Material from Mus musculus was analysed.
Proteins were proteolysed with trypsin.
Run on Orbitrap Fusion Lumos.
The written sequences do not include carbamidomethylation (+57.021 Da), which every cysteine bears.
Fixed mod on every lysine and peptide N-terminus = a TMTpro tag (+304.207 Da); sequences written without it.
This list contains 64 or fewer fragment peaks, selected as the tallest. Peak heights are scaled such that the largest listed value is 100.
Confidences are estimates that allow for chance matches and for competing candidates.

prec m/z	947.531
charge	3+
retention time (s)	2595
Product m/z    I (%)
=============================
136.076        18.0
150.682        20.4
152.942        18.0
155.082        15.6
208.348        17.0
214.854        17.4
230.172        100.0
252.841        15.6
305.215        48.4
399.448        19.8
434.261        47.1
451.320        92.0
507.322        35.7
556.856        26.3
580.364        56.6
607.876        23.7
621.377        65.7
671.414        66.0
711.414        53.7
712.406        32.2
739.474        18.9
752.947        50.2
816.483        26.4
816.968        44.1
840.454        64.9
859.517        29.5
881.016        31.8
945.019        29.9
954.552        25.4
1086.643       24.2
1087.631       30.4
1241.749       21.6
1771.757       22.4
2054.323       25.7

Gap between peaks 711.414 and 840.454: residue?
The separation is 129.040, consistent with glutamate (E) at residue mass 129.043.

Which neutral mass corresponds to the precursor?
The expression (m/z − 1.00728) × 3 evaluates to 2839.571 Da.

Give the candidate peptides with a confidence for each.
{"EFKVEVYQQQIEMEK": "high, 99%"}

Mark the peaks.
{"136.076": "imm(Y)", "305.215": "whole tag", "434.261": "b1", "451.320": "y1", "507.322": "b3^2", "556.856": "b4^2", "580.364": "y2", "621.377": "b5^2", "711.414": "y3", "816.483": "b8^2", "840.454": "y4", "1241.749": "b5"}

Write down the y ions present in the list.
y1, y2, y3 and y4.

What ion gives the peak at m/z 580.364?
At m/z 580.364 the ion is y2, which denotes the last 2 residues (EK), charge 1+.

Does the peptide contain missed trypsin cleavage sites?
Uncut after K3; total 1.

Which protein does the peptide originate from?
Microtubule-actin cross-linking factor 1, isoforms 6/7 (Macf1, Q69ZZ9), residues 2077 to 2091.